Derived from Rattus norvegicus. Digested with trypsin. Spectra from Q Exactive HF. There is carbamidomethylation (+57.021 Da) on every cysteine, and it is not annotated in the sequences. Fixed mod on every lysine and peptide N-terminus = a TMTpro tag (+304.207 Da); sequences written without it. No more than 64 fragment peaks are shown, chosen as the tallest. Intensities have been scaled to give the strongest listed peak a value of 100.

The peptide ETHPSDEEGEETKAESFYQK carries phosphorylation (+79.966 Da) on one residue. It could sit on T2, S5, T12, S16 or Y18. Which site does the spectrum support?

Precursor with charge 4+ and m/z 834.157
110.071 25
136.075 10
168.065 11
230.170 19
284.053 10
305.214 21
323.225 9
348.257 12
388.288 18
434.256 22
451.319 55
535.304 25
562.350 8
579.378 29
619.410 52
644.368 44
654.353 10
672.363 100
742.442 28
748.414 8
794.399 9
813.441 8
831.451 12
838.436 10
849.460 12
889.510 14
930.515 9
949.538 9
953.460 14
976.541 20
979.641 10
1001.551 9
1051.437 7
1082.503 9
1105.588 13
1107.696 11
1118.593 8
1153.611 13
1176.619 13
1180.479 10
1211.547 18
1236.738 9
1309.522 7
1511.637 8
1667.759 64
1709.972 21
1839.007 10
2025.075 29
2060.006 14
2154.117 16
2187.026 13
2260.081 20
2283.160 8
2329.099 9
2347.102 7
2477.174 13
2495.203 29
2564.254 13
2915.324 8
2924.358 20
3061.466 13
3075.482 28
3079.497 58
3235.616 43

Agreement with b2 at 535.304 and b3 at 672.363 is found for S5 but not for T2. Judged by y9 at 1709.972, y12 at 2025.075 and y13 at 2154.117, the fit is to S5 and not to T12. Take y5 at 976.541, y9 at 1709.972 and y12 at 2025.075: this evidence fits S5 and not S16. The modification is located at S5, i.e. ETHPS(ph)DEEGEETKAESFYQK.

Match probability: 0.99
Marked peaks: y1 451.319; y2 579.378; y3 742.442; y4 889.510; y5 976.541; y6 1105.588; y7 1176.619; y9 1709.972; y10 1839.007; y12 2025.075; y13 2154.117; y14 2283.160; b1 434.256; b2 535.304; b3 672.363; b6 1051.437; b7 1180.479; b8 1309.522; y2-NH3 562.350; y17-H3PO4 2564.254; b3-H2O 654.353; b5-H3PO4 838.436; b6-H3PO4 953.460; b7-H3PO4 1082.503; b8-H3PO4 1211.547; b13-H3PO4 2060.006; b15-H3PO4 2260.081; b16-H3PO4 2347.102; a3 644.368; imm H 110.071; imm Y 136.075; cleaved tag 305.214